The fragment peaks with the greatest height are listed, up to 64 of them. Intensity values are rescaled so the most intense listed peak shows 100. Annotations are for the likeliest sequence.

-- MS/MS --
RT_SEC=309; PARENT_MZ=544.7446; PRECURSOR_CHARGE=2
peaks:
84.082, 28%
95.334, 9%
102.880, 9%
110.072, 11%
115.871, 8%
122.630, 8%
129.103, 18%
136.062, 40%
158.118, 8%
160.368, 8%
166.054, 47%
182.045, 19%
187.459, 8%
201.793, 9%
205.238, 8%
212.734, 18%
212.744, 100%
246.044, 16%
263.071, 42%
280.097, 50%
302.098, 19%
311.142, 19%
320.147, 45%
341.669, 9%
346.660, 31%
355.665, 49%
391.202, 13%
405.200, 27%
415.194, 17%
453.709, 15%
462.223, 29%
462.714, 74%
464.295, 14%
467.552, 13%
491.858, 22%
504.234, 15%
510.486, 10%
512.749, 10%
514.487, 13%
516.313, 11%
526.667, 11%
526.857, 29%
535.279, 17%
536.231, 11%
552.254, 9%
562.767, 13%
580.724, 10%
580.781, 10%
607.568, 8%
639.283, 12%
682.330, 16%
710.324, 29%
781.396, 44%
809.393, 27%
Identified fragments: immonium H 110.07, y1 166.05, y2-NH3 263.07, y2 280.10, b5-H2O^2 311.14, b5^2 320.15, b6-H2O^2 346.66, b6^2 355.67, b7^2 405.20, b3 415.19, b8-NH3^2 453.71, b8^2 462.22, prec-CH4SO^2 512.75, prec-NH3^2 536.23, b4 552.25, b5 639.28, a6 682.33, b6 710.32, a7 781.40, b7 809.39
Candidate: REEHSAVNM(+15.99)
Assignment confidence: 0.99
Next best: none
Chemical formula: C42H69N15O17S
Precursor mass error: +2.7 ppm
Share of listed intensity explained: 46%
Backbone bonds with an ion: 6 of 8
Protein: DNA-directed RNA polymerase I subunit RPA2 (POLR1B, Q9H9Y6)
Position in protein: 216-224
Organism: Homo sapiens

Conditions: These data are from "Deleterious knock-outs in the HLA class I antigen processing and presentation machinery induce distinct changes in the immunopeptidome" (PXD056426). The sample was sourced from Homo sapiens. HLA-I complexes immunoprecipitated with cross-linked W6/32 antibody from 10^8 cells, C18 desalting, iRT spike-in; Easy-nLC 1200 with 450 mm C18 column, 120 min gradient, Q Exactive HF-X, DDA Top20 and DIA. Prep note: protease digestion skipped. The fragments were produced by HCD.